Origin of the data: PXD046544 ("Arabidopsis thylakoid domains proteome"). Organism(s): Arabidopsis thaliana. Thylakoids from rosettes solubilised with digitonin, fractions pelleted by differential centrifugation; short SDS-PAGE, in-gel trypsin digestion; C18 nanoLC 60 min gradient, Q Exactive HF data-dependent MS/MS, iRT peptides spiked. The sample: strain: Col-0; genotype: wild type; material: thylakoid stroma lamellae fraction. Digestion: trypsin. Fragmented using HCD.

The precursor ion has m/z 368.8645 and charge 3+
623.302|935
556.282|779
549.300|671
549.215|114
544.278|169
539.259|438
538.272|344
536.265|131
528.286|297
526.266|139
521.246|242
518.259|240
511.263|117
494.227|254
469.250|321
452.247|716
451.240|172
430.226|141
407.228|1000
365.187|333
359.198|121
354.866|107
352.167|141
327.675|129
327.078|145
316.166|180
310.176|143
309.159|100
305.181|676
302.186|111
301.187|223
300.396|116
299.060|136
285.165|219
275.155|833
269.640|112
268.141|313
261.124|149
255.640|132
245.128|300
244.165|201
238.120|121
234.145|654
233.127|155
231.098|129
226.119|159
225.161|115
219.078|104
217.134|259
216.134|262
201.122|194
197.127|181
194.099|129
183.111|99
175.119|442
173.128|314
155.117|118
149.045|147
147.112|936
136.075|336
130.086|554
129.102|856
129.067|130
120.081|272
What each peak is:
147.112 → y1 +K
234.145 → y2 +S
305.181 → y3 +A
452.247 → y4 +F
549.300 → y5 +P
275.155 → y5^2
285.165 → b2 +QR
469.250 → b4 +PS
556.282 → b5 +S
129.102 → y1-18
130.086 → y1-17
216.134 → y2-18
268.141 → b2-17
451.240 → b4-18
538.272 → b5-18
539.259 → b5-17
269.640 → b5-18^2
528.286 → a5
217.134 → int(PF-28)
245.128 → int(PF)
316.166 → int(PFA)
120.081 → imm F
Interpretation: QRPSSPFASK
Probability correct: 0.99
Mods: none
Formula: C48H77N15O15
Precursor mass error: -0.6 ppm
Explained intensity: 54%
Bonds covered: 7 of 9
Measured neutral mass: 1103.572 Da
Order not fixed by the main ion series: Q1-R2, P3-S4